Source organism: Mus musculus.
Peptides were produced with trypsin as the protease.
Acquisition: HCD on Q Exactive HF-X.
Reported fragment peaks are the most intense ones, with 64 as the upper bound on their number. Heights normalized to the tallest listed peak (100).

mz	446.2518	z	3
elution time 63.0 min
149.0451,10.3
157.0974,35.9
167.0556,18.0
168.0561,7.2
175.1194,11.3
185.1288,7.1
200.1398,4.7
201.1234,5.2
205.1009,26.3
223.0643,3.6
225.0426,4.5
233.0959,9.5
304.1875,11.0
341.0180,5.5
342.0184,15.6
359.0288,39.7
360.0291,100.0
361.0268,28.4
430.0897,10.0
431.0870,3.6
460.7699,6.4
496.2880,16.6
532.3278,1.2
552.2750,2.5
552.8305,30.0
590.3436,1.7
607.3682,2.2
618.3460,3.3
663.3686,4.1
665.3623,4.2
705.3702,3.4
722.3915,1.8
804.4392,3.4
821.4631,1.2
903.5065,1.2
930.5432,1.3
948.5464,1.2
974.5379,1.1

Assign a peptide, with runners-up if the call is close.
  TMLAVVDYLRR (confidence 99%)

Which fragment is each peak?
y9++ (552.8305); a2 (205.1009); y8++ (496.2880); y1 (175.1194); y4++ (304.1875); b2 (233.0959); y7++ (460.7699); y5-NH3 (705.3702); y6-NH3 (804.4392); y10++ (618.3460); y4 (607.3682); y5 (722.3915); y4-NH3 (590.3436); y6 (821.4631); y7-NH3 (903.5065); y8-NH3 (974.5379)

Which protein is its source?
Serine-protein kinase ATM (Atm, Q62388), residues 1914 to 1924.

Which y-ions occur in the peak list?
y1, y4, y5, y6, y7, y8, y9 and y10.

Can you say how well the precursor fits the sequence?
Theoretical m/z = 446.2517, thus error = +0.2 ppm.

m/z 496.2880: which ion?
m/z: 496.2880 | Ion: y8++ | Description: the last 8 residues (AVVDYLRR), charge 2+